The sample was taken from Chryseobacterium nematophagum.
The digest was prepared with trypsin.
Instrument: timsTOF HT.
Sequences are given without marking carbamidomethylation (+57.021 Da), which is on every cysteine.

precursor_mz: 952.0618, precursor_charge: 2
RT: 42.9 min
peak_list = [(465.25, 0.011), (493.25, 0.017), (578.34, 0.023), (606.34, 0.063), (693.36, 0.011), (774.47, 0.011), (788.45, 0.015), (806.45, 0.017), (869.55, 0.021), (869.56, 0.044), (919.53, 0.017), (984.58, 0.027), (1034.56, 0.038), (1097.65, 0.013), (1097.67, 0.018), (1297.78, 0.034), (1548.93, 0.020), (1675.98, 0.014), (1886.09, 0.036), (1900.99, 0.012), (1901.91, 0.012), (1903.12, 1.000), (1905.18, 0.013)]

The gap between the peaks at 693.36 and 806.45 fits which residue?
Gap of 113.09 observed, consistent with residue mass 113.08 for leucine or isoleucine (L/I).

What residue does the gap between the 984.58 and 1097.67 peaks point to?
That is a gap of 113.09, so it matches leucine or isoleucine (L/I) (residue mass 113.08).

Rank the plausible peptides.
- NIQHISIIDPTGIVVKR (0.90)
- NIQHLSIIDPTGIVVKR (0.05)
The I/L forms fit the peaks equally well.

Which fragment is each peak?
869.56 = y8, 984.58 = y9, 1097.67 = y10, 1297.78 = y12, 774.47 = y14(2+), 1675.98 = y15, 493.25 = b4, 606.34 = b5, 693.36 = b6, 806.45 = b7, 919.53 = b8, 1034.56 = b9, 788.45 = b7-H2O, 578.34 = a5, 1903.12 = prec

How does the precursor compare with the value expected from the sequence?
Expected m/z 952.0598; deviation +2.1 ppm.

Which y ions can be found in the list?
y8, y9, y10, y12, y14 and y15.